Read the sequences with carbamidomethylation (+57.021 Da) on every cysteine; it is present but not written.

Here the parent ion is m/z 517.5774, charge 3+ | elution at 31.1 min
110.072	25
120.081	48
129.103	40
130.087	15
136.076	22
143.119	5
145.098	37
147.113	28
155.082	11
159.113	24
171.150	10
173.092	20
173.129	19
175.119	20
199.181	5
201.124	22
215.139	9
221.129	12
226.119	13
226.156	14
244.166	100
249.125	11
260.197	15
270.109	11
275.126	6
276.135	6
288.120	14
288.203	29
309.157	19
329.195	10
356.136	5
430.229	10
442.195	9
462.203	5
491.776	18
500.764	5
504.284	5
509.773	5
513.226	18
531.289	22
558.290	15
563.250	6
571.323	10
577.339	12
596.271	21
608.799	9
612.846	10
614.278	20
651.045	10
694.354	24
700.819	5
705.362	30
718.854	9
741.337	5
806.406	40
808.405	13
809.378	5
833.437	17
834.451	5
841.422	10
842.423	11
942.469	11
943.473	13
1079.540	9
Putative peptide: TADPGATMTFQADPK
Assignment confidence: 99%
Modifications: none
Formula: C66H103N17O24S
Calculated monoisotopic mass: 1549.7083 Da
Error: +1.4 ppm
Explained intensity: 51%
Neutral mass: 1549.710 Da
Peak labels: 120.081 is imm F, 129.103 is y1-H2O, 130.087 is y1-NH3, 145.098 is a2, 147.113 is y1, 155.082 is b2-H2O, 173.092 is b2, 221.129 is int(TF-CO), 226.119 is int(PGA), 226.156 is y2-H2O, 244.166 is y2, 249.125 is int(TF), 270.109 is b3-H2O, 276.135 is int(FQ), 288.120 is b3, 430.229 is y4, 442.195 is b5, 462.203 is int(FQAD), 558.290 is y5, 596.271 is b7-H2O, 614.278 is b7, 705.362 is y6, 806.406 is y7

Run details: The specimen is from Homo sapiens. Ions fragmented via HCD.